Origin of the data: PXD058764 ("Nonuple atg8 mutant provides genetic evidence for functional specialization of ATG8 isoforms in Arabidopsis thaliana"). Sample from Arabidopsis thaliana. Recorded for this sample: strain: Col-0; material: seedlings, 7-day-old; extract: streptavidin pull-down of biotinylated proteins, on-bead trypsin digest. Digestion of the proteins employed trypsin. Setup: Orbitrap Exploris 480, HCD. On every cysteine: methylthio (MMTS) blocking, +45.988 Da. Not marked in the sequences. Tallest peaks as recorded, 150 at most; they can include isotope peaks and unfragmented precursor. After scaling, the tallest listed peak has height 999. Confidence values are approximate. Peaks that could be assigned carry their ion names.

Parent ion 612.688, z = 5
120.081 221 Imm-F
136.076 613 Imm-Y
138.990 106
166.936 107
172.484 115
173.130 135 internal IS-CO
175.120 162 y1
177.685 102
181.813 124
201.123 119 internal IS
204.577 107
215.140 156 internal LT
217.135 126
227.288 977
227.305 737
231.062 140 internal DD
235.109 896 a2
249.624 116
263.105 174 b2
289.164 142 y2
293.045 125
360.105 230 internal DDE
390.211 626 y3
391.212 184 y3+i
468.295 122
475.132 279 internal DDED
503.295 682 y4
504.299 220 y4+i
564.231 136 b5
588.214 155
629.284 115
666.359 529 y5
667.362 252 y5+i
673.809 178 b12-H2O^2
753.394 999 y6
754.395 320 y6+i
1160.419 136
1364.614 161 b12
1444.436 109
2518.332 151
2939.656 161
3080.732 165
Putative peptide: DFETAIQHYSTAIEIDDEDISYLTNR, 90%
Modifications: none
Elemental formula: C133H199N33O50
Theoretical neutral mass: 3058.4044 Da
Explained intensity: 66%
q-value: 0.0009
Observed mass: 3058.404 Da
Order not fixed by the main ion series: D1-F2, E3-A5, I6-A12, I13-I20